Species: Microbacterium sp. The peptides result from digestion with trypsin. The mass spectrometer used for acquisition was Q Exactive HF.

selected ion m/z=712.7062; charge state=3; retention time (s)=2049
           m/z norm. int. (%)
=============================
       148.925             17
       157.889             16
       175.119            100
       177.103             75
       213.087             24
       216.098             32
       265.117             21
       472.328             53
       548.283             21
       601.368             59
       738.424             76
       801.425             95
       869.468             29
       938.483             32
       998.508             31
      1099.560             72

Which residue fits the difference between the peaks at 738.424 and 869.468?
The interval measures 131.044 and matches methionine (M), residue mass 131.040.

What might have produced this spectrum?
EYVRPGVHVTEMHEALLR (0.99)

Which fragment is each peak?
mz,ion
175.119,y1
265.117,a2
472.328,y4
548.283,b4
601.368,y5
738.424,y6
801.425,b7
869.468,y7
938.483,b8
998.508,y8
1099.560,y9

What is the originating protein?
AAA family ATPase (PWF71_12555, A0AAJ5VEP0, Microbacterium maritypicum), residues 565 to 582; number of other genes with the same peptide: 2.

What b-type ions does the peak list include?
b4, b7 and b8.